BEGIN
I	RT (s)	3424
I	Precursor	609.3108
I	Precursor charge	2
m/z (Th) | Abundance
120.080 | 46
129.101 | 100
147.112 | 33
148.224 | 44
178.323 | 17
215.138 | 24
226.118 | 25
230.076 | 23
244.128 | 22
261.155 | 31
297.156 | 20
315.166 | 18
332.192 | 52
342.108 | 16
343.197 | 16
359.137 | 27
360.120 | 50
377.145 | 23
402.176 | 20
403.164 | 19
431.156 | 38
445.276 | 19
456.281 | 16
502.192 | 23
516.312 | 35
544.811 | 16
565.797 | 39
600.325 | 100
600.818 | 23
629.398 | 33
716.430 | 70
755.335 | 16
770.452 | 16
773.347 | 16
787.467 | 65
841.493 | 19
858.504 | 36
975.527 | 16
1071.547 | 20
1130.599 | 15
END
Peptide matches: unknown
Measured neutral mass: 1216.607 Da

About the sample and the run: The study's record names Yarrowia lipolytica and Rhodotorula toruloides. Sample conditions: strain: IFO0880; material: cells; method: label-free data-dependent acquisition, Orbitrap Fusion Lumos. Proteins were subjected to digestion with trypsin. Precursors were fragmented using HCD.